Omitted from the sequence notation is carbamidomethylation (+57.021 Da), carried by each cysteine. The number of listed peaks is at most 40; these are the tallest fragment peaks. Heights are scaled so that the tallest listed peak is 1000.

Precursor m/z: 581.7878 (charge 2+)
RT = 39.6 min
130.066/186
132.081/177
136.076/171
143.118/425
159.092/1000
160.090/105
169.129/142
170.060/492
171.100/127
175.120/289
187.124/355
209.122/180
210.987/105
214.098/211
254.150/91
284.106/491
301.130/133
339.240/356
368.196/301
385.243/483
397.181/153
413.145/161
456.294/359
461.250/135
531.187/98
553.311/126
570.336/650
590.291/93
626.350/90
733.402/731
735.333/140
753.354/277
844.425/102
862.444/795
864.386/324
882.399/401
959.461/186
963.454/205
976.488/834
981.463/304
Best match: WNEYNAPLR (confidence 99%)
Calculated mass: 1161.5567 Da
Precursor mass error: +3.7 ppm
Matched intensity: 49%
Bonds covered: 6 of 8
From protein: Enoyl-[acyl-carrier-protein] reductase [NADH] (fabI-1, Q57EU5)
Protein positions: 212-220
Taxon: Brucella abortus
Observed mass: 1161.561 Da
Ion assignments:
- 136.076: immonium Y
- 159.092: immonium W
- 175.120: y1
- 284.106: b2-NH3
- 301.130: b2
- 413.145: b3-NH3
- 456.294: y4
- 553.311: y5-NH3
- 570.336: y5
- 733.402: y6
- 862.444: y7
- 959.461: y8-NH3
- 976.488: y8

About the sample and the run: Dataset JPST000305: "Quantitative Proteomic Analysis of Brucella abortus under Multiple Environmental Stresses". The sample under study is from Brucella abortus. Conditions of this sample: strain: 104-M; material: cells. Proteolytic enzyme: trypsin. MS instrument: Q Exactive.